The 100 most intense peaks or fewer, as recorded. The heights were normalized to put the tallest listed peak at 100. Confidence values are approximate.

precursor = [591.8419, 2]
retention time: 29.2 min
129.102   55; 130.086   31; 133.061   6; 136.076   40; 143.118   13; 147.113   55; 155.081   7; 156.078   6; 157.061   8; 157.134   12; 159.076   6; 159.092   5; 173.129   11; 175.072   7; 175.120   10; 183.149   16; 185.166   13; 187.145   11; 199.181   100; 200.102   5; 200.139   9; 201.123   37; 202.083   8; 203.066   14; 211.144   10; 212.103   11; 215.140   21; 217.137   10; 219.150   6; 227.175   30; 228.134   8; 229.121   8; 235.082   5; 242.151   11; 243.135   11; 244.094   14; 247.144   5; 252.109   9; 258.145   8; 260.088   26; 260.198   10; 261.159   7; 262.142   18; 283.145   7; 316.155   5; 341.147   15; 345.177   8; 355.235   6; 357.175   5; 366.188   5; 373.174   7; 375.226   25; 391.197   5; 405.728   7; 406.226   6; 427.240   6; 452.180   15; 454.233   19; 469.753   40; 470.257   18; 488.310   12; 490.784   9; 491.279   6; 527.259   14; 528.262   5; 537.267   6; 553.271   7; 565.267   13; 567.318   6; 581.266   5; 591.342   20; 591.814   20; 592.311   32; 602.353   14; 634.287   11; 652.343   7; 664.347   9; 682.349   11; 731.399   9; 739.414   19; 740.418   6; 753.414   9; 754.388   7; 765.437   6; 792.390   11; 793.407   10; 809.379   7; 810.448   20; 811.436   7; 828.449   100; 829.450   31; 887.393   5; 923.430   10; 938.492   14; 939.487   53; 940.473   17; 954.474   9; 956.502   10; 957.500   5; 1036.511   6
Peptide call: LIQPNEILDK
Posterior probability: 0.99
Modifications: none
Calculated monoisotopic mass: 1181.6656 Da
Error: +3.1 ppm
Intensity explained: 47%
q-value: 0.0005
Fragment annotation:
a2 199.18
y7 828.45
y1-H2O 129.10
y1 147.11
y8-NH3 939.49
y8-H2O²⁺ 469.75
y7+i 829.45
y1-NH3 130.09
b2 227.18
y3 375.23
y7-H2O 810.45
int. PNEI 454.23
y2 262.14
y8-H2O²⁺+i 470.26
int. PNE 341.15
y8-H2O 938.49
y4 488.31
y8 956.50
y6 731.40
y7-H2O²⁺ 405.73
y7-NH3 811.44
b3 355.24
y7-H2O²⁺+i 406.23
int. PNEIL 567.32
y8+i 957.50

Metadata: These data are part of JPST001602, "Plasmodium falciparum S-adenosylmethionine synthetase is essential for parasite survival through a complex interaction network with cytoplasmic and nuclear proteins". Biotin labelling (50 µM); streptavidin bead enrichment; SP3 tryptic digestion; nanoLC on HSS-T3 C18 with a 40-min gradient; Orbitrap Exploris 480 positive-mode DDA Top10; label-free quantification in MaxQuant; three technical replicates. Experimental condition: organism: Plasmodium falciparum; strain: NF54; extract: streptavidin pull-down of biotinylated proteins; method: nanoLC-MS/MS Orbitrap Exploris 480 DDA positive mode. Digest: trypsin. Frag. method: HCD.